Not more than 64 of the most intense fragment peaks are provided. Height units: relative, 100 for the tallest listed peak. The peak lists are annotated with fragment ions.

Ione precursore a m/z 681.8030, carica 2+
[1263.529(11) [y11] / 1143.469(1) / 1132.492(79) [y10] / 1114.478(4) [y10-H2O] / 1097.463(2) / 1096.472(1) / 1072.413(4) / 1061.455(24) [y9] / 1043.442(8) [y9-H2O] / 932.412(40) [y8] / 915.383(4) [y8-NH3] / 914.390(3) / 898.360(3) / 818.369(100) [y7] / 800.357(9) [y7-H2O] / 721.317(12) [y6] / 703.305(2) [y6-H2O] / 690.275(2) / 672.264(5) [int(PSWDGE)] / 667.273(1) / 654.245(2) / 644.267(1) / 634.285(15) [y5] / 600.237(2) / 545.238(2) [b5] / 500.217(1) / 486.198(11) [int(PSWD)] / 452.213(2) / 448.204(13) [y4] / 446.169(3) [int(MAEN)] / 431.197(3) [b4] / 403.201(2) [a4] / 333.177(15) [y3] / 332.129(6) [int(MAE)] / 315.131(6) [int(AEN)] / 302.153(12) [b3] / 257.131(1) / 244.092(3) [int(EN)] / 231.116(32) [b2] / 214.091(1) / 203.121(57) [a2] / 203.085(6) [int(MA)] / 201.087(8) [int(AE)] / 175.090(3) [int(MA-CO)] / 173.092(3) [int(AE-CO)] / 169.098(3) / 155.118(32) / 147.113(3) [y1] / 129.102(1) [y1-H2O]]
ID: VMAENPSWDGEK
How sure: 99%
Intensity explained: 89%
Bonds covered: 10 of 11
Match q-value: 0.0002
Organism: Trichoplusia ni

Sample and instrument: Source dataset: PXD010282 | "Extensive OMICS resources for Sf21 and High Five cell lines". Species in the dataset: Spodoptera frugiperda and Trichoplusia ni. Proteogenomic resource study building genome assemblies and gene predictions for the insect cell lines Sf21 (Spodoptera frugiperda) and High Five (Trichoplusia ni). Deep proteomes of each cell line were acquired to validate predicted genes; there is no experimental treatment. Sample details: strain: High Five; material: cells; extract: tryptic peptides, high pH reversed-phase prefractionated; method: MaxQuant Andromeda peak list, HCD FTMS. The proteins had been digested by trypsin. Charge deconvolution was applied to those fragments whose charge was readable.